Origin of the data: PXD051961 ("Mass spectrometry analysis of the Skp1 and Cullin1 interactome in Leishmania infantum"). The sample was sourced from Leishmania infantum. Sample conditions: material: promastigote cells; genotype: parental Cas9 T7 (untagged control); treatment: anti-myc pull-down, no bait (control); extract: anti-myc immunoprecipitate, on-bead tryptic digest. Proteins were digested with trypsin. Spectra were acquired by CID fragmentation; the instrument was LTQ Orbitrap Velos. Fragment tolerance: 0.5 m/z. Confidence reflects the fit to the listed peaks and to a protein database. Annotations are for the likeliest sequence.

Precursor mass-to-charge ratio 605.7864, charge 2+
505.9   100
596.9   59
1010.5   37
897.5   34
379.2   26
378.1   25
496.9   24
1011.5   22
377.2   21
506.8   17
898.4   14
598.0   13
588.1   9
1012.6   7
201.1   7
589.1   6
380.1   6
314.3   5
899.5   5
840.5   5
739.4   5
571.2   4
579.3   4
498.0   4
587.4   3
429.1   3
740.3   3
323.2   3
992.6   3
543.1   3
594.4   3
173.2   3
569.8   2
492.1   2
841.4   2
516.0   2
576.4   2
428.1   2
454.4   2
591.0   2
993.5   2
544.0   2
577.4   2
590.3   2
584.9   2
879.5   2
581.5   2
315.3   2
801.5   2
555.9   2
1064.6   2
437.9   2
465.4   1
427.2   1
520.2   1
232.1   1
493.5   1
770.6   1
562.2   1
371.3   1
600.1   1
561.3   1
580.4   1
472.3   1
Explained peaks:
- y5, 579.3
- y6, 739.4
- y7, 840.5
- y8, 897.5
- y9, 1010.5
- y9²⁺, 505.9
- b2, 201.1
- b3, 314.3
- b5, 472.3
- y9-H2O, 992.6
- y9-H2O²⁺, 496.9
- a2, 173.2
- parent-H2O²⁺, 596.9
- y5 M+1, 580.4
- y6 M+1, 740.3
- y7 M+1, 841.4
- y8 M+1, 898.4
- y9 M+1, 1011.5
First choice: TVIGTC(cam)SSEEK, probability 99%
PTMs: carbamidomethylation on C6 | Formula: C48H83N13O21S | Monoisotopic mass: 1209.5547 Da | Precursor error: +2.9 ppm | Share of listed intensity explained: 62% | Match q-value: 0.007 | Residues the ladder does not order: T1-V2, S7-K11